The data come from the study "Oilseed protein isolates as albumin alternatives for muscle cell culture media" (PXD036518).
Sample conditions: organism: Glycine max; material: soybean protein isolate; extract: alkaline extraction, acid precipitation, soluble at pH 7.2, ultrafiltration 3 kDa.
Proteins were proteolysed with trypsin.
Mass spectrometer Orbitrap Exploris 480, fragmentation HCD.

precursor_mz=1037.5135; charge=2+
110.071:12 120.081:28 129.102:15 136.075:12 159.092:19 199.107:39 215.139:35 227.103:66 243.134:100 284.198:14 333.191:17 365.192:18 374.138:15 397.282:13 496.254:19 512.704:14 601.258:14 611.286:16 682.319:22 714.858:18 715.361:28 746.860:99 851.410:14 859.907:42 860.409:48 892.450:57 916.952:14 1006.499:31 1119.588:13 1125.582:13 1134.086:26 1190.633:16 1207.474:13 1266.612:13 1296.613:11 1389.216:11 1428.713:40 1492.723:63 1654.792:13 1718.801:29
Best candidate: LEIPEPEM[Oxidation]INPLADYWK, near certain
Theoretical neutral mass: 2073.0129 Da; Precursor mass error: -0.2 ppm; Bond coverage: 11 of 16; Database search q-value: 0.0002
What each peak is:
y1-H2O	129.102
immonium Y	136.075
immonium W	159.092
PE-CO internal	199.107
a2	215.139
PE internal	227.103
b2	243.134
y2	333.191
PEM[Oxidation] internal	374.138
y3	496.254
y4	611.286
y5	682.319
y12-CH4SO++	714.858
y12-CH4SO++ isotope	715.361
y12++	746.860
y14++	859.907
y14++ isotope	860.409
y7	892.450
y8	1006.499
y9	1119.588
y10	1266.612
y12-CH4SO	1428.713
y12	1492.723
y14	1718.801